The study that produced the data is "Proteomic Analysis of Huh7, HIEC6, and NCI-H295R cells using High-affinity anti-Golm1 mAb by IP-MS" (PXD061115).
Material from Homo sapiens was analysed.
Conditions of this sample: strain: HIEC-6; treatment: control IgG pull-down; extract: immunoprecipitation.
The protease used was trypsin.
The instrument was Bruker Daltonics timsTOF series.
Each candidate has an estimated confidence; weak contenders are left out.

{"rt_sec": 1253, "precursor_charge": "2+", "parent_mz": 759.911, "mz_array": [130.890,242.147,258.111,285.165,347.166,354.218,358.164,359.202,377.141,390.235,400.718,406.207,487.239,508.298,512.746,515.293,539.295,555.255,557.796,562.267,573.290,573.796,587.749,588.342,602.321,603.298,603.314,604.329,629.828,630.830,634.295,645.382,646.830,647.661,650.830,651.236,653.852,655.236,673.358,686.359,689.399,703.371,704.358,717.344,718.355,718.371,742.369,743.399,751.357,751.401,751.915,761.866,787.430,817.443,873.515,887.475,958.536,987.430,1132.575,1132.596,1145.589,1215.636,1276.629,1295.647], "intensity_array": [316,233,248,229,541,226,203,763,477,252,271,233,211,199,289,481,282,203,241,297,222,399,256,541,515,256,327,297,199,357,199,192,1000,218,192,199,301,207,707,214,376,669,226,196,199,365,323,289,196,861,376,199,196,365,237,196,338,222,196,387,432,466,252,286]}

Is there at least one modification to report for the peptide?
None.

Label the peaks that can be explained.
347.166: y3
588.342: y5
689.399: y6
817.443: y7
1145.589: y10
573.290: y10^2
646.830: y11^2
703.371: y12^2
603.314: b5
400.718: y7-17^2
751.401: p-17^2
377.141: internal-FND

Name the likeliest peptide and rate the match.
1. LLFNDVQTLKDGR | confident, 99%

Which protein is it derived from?
Plectin (PLEC, Q15149), residues 588 to 600.

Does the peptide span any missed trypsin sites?
1 (after K10).

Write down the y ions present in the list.
y3, y5, y6, y7, y10, y11 and y12.